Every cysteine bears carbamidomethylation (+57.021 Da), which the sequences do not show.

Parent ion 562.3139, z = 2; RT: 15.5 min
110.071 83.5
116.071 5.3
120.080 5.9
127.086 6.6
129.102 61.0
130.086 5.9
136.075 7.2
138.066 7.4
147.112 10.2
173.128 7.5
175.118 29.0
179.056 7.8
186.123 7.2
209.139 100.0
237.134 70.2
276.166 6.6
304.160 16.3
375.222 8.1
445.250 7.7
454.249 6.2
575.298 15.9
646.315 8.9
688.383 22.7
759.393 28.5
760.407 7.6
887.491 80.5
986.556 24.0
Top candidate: HVKLNVEER
ID confidence: almost certain, 99%
Mods: none
Elemental formula: C48H82N16O15
Mass error: -1.2 ppm
Bond coverage: 6 of 8
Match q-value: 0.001
Source protein: Ephrin type-A receptor 2 (EPHA2, P29317)
Annotated peaks:
- 209.139: a2
- 110.071: H immonium
- 887.491: y7
- 237.134: b2
- 175.118: y1
- 759.393: y6
- 986.556: y8
- 304.160: y2
- 646.315: y5

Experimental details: The origin of the sample is Homo sapiens. The sample: strain: 5-8F nasopharyngeal carcinoma cell line; material: cell lysate; health: nasopharyngeal carcinoma; extract: anti-EphA2 co-immunoprecipitate, SDS-PAGE in-gel tryptic digest. Protease for the digest: trypsin. Instrument: Q Exactive (fragmentation by HCD).